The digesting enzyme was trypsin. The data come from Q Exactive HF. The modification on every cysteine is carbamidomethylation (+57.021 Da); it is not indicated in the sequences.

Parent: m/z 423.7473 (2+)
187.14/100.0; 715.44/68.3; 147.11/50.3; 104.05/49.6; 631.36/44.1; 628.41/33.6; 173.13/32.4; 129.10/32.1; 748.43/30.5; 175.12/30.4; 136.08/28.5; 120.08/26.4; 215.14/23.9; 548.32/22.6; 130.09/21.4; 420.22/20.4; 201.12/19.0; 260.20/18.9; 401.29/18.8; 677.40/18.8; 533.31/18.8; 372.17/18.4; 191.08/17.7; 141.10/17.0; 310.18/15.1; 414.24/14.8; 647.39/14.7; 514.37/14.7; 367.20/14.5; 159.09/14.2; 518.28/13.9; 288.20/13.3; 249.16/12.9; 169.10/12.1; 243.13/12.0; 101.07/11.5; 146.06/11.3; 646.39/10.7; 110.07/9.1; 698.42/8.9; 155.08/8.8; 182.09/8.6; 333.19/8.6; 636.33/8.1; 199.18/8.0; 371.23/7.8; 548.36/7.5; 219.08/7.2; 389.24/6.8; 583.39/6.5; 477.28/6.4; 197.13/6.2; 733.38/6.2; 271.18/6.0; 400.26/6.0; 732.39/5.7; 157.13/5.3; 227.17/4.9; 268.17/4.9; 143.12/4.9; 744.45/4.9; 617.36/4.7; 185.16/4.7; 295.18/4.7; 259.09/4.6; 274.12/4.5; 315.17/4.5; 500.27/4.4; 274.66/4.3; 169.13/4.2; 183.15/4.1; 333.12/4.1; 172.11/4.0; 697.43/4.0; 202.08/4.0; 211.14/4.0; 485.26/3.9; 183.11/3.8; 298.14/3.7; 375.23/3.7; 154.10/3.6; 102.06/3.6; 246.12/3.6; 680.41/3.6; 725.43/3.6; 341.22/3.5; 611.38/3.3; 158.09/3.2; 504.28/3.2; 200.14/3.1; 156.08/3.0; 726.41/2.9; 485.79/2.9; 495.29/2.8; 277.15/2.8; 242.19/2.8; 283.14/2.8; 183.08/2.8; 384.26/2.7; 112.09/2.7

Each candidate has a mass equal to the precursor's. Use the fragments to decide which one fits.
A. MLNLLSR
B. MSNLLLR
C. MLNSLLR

B, that is, MSNLLLR.

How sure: 99%
Annotation: 104.05 -> M immonium | 112.09 -> R-NH3 immonium | 158.09 -> y1-NH3 | 175.12 -> y1 | 191.08 -> a2 | 219.08 -> b2 | 271.18 -> y2-NH3 | 288.20 -> y2 | 315.17 -> internal SNL | 333.12 -> b3 | 341.22 -> internal NLL | 384.26 -> y3-NH3 | 401.29 -> y3 | 514.37 -> y4 | 611.38 -> y5-NH3 | 628.41 -> y5 | 697.43 -> y6-H2O | 698.42 -> y6-NH3 | 715.44 -> y6